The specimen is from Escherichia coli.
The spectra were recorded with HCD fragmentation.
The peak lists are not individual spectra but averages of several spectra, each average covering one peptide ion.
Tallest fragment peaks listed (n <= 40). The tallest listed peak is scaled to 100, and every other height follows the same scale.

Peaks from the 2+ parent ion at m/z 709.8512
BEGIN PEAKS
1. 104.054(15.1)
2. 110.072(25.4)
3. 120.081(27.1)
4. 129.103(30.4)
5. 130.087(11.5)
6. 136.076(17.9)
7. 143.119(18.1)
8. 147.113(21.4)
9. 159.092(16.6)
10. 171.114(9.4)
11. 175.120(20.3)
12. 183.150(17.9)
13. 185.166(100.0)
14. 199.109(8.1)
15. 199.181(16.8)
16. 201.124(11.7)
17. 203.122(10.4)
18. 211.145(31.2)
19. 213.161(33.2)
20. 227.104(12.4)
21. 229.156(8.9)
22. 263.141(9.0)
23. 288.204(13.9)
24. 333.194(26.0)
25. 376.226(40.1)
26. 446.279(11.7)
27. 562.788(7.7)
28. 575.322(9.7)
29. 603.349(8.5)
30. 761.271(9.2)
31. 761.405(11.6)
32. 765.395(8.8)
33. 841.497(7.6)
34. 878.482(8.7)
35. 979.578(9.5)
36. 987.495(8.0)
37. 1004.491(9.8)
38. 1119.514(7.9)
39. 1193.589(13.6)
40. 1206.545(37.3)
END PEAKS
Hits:
1) VLSDNEWEIWK (99%)
PTMs: none
Theoretical neutral mass: 1417.6878 Da
Share of listed intensity explained: 47%
Bonds covered: 8 of 10
Stretches of unproven order: V1-L2, N5-E6
Matched peaks: 129.103 is y1-H2O, 130.087 is y1-NH3, 147.113 is y1, 159.092 is Imm-W, 185.166 is a2, 201.124 is LS internal, 213.161 is b2, 333.194 is y2, 446.279 is y3, 575.322 is y4, 761.405 is y5, 1004.491 is y7, 1119.514 is y8, 1206.545 is y9